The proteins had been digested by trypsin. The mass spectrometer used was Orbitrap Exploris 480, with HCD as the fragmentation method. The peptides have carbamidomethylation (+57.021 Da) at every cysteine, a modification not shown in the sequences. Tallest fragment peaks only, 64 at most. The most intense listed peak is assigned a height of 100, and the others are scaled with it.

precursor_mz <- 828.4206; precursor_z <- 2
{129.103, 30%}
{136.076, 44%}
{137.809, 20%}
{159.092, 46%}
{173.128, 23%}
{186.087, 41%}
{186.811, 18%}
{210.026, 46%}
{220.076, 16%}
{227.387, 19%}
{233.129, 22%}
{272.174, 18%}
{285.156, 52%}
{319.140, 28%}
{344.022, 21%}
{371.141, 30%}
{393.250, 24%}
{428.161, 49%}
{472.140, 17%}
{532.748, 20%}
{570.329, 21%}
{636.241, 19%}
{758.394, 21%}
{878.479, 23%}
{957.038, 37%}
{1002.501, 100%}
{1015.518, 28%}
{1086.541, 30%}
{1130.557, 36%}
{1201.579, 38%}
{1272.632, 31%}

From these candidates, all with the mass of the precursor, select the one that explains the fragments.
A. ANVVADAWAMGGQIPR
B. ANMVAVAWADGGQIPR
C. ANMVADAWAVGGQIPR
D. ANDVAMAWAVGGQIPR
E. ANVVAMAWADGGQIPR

Candidate A, ANVVADAWAMGGQIPR.

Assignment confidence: very strong, 99%
Labelled peaks: Imm-W 159.092, b2 186.087, y2 272.174, b3 285.156, y5 570.329, y7 758.394, y9 1015.518, y10 1086.541, y11 1201.579, y12 1272.632